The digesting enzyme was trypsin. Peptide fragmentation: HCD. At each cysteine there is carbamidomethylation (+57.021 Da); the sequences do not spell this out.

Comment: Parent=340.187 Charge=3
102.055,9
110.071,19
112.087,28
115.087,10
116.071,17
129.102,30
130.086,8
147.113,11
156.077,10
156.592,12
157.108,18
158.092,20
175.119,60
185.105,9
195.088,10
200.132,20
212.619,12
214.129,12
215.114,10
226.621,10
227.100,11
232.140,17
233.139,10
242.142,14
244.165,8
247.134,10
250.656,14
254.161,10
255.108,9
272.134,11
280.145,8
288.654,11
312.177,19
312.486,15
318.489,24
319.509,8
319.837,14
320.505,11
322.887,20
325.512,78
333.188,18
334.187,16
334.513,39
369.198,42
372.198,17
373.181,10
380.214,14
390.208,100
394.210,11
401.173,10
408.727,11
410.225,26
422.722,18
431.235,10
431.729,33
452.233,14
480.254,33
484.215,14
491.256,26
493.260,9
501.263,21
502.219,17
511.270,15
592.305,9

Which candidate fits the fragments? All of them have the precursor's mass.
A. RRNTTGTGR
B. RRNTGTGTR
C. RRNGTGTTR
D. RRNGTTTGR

Answer: A

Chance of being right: 99%
Fragment annotation: 175.119 (y1+); 232.140 (y2+); 333.188 (y3+); 390.208 (y4+); 491.256 (y5+); 592.305 (y6+); 431.729 (y8++); 157.108 (b2++); 214.129 (b3++); 394.210 (b7++); 422.722 (b8++); 158.092 (y1-NH3+); 215.114 (y2-NH3+); 372.198 (y4-H2O+); 373.181 (y4-NH3+); 410.225 (b3-NH3+); 511.270 (b4-NH3+); 334.187 (precursor-H2O+++); 334.513 (precursor-NH3+++); 112.087 (Imm-R-NH3)